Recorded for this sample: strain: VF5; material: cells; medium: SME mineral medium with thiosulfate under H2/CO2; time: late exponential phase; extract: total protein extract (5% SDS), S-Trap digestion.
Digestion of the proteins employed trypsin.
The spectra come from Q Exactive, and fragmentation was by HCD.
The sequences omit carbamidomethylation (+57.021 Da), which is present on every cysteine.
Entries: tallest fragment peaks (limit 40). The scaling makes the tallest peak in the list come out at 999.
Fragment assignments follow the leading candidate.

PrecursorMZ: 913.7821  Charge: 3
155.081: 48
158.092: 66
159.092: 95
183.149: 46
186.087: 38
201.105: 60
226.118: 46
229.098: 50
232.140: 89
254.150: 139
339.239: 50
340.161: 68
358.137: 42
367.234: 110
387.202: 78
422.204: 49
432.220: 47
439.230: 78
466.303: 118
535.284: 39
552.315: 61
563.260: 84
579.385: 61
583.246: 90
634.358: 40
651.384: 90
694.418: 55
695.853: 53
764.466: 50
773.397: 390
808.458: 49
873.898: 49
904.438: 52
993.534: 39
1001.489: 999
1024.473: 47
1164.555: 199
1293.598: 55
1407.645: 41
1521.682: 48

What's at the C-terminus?
Arginine, written R.

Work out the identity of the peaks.
- y9, 1001.489
- y7, 773.397
- y10, 1164.555
- int. PGV, 254.150
- int. PGVIV, 466.303
- int. PGVI, 367.234
- int. PQNNE, 583.246
- b7, 651.384
- y2, 232.140
- y5, 563.260
- b5, 439.230
- y7++, 387.202
- b4, 340.161
- a2, 158.092
- int. PGVIVI, 579.385
- b6, 552.315
- y11, 1293.598
- y8, 904.438
- b8, 764.466
- b5-NH3, 422.204
- y15++, 873.898
- int. PG, 155.081
- y13, 1521.682
- y4, 432.220
- int. PQ, 226.118
- int. NNE, 358.137
- y12, 1407.645
- b7-NH3, 634.358
- b6-NH3, 535.284
- b10, 993.534
- b2, 186.087

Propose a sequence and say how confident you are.
NAPGVIVIDNPQNNEYPMPIMAEGR
Conf.: 99%
Alternatives: none

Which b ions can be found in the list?
b2, b4, b5, b6, b7, b8 and b10.

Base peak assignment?
The ion y9 gives the peak at m/z 1001.489; it corresponds to the last 9 residues (PMPIMAEGR), charge 1+.

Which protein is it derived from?
Aspartate-semialdehyde dehydrogenase (asd, O67716), residues 268 to 292.

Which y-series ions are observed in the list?
y2, y4, y5, y7, y8, y9, y10, y11, y12, y13 and y15.